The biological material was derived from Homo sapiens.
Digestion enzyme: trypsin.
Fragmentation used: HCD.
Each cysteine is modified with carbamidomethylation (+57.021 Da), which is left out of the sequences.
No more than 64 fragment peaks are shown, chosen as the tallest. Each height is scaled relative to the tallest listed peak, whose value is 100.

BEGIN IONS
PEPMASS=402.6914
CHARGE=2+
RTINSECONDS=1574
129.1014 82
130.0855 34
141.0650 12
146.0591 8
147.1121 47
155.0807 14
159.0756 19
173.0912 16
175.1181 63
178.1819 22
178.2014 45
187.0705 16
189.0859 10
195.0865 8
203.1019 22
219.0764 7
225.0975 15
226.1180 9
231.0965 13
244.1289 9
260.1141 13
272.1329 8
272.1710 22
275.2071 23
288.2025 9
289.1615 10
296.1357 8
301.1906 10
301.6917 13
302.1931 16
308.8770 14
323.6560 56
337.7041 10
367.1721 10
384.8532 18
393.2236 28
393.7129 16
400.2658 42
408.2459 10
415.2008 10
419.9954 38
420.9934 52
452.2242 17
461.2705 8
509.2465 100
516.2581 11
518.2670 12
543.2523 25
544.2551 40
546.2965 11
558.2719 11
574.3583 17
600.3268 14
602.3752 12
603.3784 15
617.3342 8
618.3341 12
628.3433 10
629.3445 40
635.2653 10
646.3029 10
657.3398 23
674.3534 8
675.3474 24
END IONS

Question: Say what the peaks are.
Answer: 141.0650 (b2-H2O), 159.0756 (b2), 175.1181 (y1), 272.1329 (y3-NH3), 289.1615 (y3), 296.1357 (b3), 323.6560 (y6++), 367.1721 (y7++), 452.2242 (y4), 509.2465 (y5), 646.3029 (y6)

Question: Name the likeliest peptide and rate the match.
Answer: ASHGYGGR - 0.99